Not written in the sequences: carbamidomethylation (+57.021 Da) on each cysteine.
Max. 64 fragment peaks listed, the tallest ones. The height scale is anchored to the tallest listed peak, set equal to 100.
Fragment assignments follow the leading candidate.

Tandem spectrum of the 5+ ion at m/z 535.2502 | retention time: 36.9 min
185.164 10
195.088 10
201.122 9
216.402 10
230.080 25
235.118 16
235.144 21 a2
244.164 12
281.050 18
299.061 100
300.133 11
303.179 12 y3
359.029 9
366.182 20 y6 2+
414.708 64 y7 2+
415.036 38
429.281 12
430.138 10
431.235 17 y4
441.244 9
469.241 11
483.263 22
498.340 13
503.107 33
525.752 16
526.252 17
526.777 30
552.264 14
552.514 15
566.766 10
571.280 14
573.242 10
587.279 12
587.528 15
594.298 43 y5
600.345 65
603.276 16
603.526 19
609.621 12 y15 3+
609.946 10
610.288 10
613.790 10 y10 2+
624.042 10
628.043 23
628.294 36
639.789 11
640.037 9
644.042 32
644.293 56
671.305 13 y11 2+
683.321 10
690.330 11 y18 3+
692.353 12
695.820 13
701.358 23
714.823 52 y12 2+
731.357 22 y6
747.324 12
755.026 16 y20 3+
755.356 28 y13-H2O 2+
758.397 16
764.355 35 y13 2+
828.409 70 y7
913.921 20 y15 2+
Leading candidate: VYM[Oxidation]GHGGKPW[Oxidation]VSDFNHPHYQAGR
Chance of being right: 65%
Alternatives: VYM[Oxidation]GHGGKP[Oxidation]WVSDFNHPHYQAGR, probability 5%
Precursor neutral mass: 2671.215 Da

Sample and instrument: Taxonomy: Mus musculus. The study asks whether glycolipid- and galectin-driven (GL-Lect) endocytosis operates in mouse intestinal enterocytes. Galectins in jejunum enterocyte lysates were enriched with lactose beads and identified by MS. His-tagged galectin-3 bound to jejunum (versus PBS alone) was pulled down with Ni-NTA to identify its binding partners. Sample details: strain: C57BL/6; material: jejunum enterocytes. Protein cleavage by trypsin. Fragmentation method: HCD.